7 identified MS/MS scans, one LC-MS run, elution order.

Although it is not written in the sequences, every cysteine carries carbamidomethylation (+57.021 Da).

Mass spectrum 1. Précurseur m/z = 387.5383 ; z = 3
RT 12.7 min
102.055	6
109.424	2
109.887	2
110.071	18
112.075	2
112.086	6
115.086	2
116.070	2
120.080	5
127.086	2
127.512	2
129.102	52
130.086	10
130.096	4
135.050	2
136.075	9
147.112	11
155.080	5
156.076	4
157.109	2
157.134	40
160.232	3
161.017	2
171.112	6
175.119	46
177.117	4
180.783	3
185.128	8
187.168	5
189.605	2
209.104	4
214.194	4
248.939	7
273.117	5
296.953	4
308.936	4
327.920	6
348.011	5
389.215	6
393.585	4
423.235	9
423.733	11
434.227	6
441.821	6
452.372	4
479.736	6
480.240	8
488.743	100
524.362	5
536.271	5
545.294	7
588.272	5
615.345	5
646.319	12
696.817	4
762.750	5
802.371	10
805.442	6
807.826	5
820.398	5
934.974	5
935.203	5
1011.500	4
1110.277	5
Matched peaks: 102.055 immonium E; 112.086 immonium R-NH3; 157.109 y1-H2O; 157.134 a2; 175.119 y1; 185.128 b2; 273.117 y2-NH3; 389.215 y3; 479.736 y8-H2O²⁺; 480.240 y8-NH3²⁺; 488.743 y8²⁺; 536.271 y9-H2O²⁺; 545.294 y9²⁺; 646.319 y5
Putative peptide: AISSREQVDR - 98%

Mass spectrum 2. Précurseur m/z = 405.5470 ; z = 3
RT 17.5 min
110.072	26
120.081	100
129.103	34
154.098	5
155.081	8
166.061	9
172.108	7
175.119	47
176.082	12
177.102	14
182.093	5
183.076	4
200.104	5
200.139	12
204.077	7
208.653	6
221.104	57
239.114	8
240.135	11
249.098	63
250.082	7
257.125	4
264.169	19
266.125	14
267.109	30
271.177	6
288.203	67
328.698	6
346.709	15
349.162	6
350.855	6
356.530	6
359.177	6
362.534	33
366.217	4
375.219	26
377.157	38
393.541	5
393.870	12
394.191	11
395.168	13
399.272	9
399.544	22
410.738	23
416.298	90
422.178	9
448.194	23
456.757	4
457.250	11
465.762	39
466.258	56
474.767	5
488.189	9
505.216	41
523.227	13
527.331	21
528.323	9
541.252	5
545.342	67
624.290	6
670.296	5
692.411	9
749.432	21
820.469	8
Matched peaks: 110.072 immonium H; 120.081 immonium F; 172.108 internal QA-CO; 175.119 y1; 200.104 internal QA; 200.139 y3-NH3²⁺; 208.653 y3²⁺; 239.114 a2; 249.098 b2-H2O; 257.125 internal QAG; 264.169 y4-H2O²⁺; 266.125 internal HQ; 267.109 b2; 271.177 y2-NH3; 288.203 y2; 346.709 y5²⁺; 362.534 y9³⁺; 366.217 y6-H2O²⁺; 375.219 y6²⁺; 377.157 b3-H2O; 395.168 b3; 399.272 y3-NH3; 399.544 parent-H2O³⁺; 410.738 y7²⁺; 416.298 y3; 448.194 b4-H2O; 465.762 y8-H2O²⁺; 466.258 y8-NH3²⁺; 474.767 y8²⁺; 505.216 b5-H2O; 523.227 b5; 527.331 y4-H2O; 545.342 y4; 670.296 b6; 692.411 y5; 749.432 y6; 820.469 y7
Putative peptide: EHQAGFEKLR - 99%

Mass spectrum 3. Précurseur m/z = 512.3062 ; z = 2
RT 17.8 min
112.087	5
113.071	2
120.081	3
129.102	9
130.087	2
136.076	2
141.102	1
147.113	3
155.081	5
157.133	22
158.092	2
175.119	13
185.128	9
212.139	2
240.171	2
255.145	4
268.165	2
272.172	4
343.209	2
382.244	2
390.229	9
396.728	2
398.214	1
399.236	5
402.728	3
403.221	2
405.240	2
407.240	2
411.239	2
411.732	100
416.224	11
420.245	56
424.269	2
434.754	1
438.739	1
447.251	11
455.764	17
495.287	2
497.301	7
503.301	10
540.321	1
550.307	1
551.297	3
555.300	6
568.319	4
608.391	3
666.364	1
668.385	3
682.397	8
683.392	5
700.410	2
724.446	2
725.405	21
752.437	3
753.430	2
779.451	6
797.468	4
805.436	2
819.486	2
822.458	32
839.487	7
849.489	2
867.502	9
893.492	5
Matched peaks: 112.087 immonium R-NH3; 155.081 internal PG; 157.133 a2; 158.092 y1-NH3; 175.119 y1; 185.128 b2; 255.145 y2-NH3; 268.165 internal PGI; 272.172 y2; 343.209 y6²⁺; 398.214 y4-H2O; 411.239 y8-H2O²⁺; 411.732 y8-NH3²⁺; 416.224 y4; 420.245 y8²⁺; 424.269 internal PGIR; 447.251 y9-NH3²⁺; 455.764 y9²⁺; 503.301 parent-H2O²⁺; 555.300 y5-NH3; 568.319 internal PGIRGS; 608.391 b6; 668.385 y6-NH3; 724.446 a8; 725.405 y7-NH3; 752.437 b8; 822.458 y8-NH3; 839.487 y8; 849.489 b9; 893.492 y9-NH3
Putative peptide: LAPGIRGSPR - 99%

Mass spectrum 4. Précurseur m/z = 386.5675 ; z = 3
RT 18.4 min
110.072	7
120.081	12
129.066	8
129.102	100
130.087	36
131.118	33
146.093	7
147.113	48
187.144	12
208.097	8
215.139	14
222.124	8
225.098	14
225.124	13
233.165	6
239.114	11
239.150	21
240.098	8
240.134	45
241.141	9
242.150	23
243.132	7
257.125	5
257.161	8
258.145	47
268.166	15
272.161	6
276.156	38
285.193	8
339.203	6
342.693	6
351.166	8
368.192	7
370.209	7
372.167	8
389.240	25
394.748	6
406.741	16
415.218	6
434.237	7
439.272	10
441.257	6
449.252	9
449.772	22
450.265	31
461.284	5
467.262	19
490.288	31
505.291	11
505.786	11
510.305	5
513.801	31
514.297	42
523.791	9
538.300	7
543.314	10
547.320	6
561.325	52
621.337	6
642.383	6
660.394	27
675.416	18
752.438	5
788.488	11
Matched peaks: 129.102 y1-H2O; 130.087 y1-NH3; 147.113 y1; 187.144 internal TL-CO; 215.139 internal TL; 225.124 b2-NH3; 241.141 b4-NH3²⁺; 242.150 b2; 257.125 internal QQ; 257.161 internal QK; 258.145 y2-H2O; 272.161 y5-H2O²⁺; 276.156 y2; 370.209 b3; 389.240 y3; 394.748 y7²⁺; 415.218 internal ATLE; 449.772 y8-H2O²⁺; 450.265 y8-NH3²⁺; 490.288 y4; 513.801 y9-H2O²⁺; 514.297 y9-NH3²⁺; 543.314 y5-H2O; 561.325 y5; 642.383 y6-H2O; 660.394 y6; 752.438 b7-NH3; 788.488 y7
Putative peptide: LQQKVATLEK - 99%

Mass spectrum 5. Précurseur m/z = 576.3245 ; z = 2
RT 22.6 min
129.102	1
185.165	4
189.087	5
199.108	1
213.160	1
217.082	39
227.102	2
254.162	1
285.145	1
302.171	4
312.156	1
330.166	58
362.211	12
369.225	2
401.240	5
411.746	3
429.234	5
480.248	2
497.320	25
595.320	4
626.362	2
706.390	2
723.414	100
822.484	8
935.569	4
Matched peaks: 129.102 y1-H2O; 185.165 internal LV-CO; 189.087 a2; 199.108 internal PE-CO; 213.160 internal LV; 217.082 b2; 227.102 internal PE; 254.162 internal PR; 302.171 a3; 312.156 b3-H2O; 330.166 b3; 362.211 y6²⁺; 401.240 a4; 411.746 y7²⁺; 429.234 b4; 497.320 y4; 626.362 y5; 706.390 y6-NH3; 723.414 y6; 822.484 y7; 935.569 y8
Putative peptide: SELVPEPRPK - 99%

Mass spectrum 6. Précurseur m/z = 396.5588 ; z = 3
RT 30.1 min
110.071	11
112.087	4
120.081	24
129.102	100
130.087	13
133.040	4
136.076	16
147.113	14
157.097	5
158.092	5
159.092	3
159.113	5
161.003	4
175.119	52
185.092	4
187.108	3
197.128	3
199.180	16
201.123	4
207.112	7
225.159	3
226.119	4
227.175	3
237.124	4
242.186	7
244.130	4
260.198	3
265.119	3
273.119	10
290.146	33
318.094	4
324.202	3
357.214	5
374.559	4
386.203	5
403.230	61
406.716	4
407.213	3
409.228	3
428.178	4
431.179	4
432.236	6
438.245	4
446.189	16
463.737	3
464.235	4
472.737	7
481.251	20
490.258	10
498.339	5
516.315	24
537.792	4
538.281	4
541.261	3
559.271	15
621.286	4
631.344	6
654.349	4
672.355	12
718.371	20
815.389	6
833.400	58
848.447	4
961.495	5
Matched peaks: 112.087 immonium R-NH3; 158.092 y1-NH3; 175.119 y1; 199.180 a2; 227.175 b2; 242.186 internal LK; 244.130 internal KD; 273.119 y2-NH3; 290.146 y2; 318.094 internal DSD; 357.214 internal LKD; 386.203 y3-NH3; 403.230 y3; 431.179 internal DSDL; 446.189 internal KDSD; 472.737 y8-NH3²⁺; 481.251 y8²⁺; 516.315 y4; 537.792 y9²⁺; 631.344 y5; 654.349 b6-H2O; 672.355 b6; 718.371 y6; 815.389 y7-H2O; 833.400 y7; 961.495 y8
Putative peptide: ILKDSDLLDR - 99%

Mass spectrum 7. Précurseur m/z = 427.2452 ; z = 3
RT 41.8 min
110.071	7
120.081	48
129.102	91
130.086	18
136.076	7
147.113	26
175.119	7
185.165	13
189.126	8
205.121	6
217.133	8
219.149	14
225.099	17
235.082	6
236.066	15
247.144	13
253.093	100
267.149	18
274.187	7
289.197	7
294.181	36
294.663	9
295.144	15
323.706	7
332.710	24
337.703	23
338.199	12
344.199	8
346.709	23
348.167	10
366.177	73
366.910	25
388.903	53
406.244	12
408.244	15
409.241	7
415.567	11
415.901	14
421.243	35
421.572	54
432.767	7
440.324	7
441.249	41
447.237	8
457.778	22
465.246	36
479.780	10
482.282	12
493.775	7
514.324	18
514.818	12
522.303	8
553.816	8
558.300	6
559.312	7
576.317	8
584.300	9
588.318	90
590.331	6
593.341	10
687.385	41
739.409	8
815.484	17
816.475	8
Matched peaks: 110.071 immonium H; 120.081 immonium F; 129.102 y1-H2O; 130.086 y1-NH3; 147.113 y1; 219.149 internal VF-CO; 225.099 a2; 235.082 b2-H2O; 247.144 internal VF; 253.093 b2; 267.149 internal FF-CO; 294.181 y2; 294.663 y4²⁺; 295.144 internal FF; 337.703 b6-H2O²⁺; 338.199 b6-NH3²⁺; 344.199 y5²⁺; 346.709 b6²⁺; 348.167 b3-H2O; 366.177 b3; 388.903 y9³⁺; 408.244 y6²⁺; 421.243 parent-H2O³⁺; 421.572 parent-NH3³⁺; 440.324 internal IVKV; 441.249 y3; 447.237 b4-H2O; 457.778 y7²⁺; 465.246 b4; 493.775 b8²⁺; 514.324 y8²⁺; 558.300 b9-H2O²⁺; 576.317 b5-NH3; 588.318 y4; 593.341 b5; 687.385 y5; 815.484 y6
Putative peptide: DHIVKVFFFK - 99%

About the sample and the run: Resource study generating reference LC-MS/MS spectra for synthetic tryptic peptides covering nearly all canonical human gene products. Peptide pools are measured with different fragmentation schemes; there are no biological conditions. Peptides were fragmented with HCD. The peptides are synthetic standards.